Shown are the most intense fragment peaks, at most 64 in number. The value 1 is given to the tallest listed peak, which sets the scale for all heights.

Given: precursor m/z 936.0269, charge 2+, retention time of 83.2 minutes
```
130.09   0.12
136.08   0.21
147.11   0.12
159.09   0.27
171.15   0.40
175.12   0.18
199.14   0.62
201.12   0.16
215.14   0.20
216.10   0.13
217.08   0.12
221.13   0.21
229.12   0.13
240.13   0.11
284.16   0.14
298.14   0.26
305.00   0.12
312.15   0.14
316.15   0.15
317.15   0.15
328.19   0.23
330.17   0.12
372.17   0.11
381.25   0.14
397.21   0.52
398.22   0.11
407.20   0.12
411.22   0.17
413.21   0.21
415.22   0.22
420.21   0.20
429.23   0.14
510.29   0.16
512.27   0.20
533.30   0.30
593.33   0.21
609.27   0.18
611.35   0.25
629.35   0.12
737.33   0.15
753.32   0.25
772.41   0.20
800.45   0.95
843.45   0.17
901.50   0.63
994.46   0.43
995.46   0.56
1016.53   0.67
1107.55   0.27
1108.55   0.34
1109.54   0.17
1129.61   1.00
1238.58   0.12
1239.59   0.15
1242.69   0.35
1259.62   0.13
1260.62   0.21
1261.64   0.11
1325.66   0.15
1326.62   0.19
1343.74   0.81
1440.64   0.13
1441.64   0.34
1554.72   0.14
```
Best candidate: VVESITIIDTPGILSGEK
Est. probability: 99%
Modified residues: none
Molecular formula: C83H143N19O29
Explained intensity: 55%
Cleavages seen: 12 of 17
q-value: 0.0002
Stretches of unproven order: P11-I13, S15-E17
Fragment matches:
y1: 147.11
y4: 420.21
y5: 533.30
y8: 800.45
y9: 901.50
y10: 1016.53
y11: 1129.61
y12: 1242.69
y13: 1343.74
b2: 199.14
b3: 328.19
b4: 415.22
b6: 629.35
y1-NH3: 130.09
y3-NH3: 316.15
b4-H2O: 397.21
b5-H2O: 510.29
b6-H2O: 611.35
a2: 171.15
internal SI: 201.12
internal IT: 215.14
internal ES: 217.08
internal VE: 229.12
internal ESI-H2O: 312.15
internal ESI: 330.17
internal PGIL: 381.25
internal VESI: 429.23

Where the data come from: Digestion was done with trypsin. Measured on Q Exactive HF-X (HCD).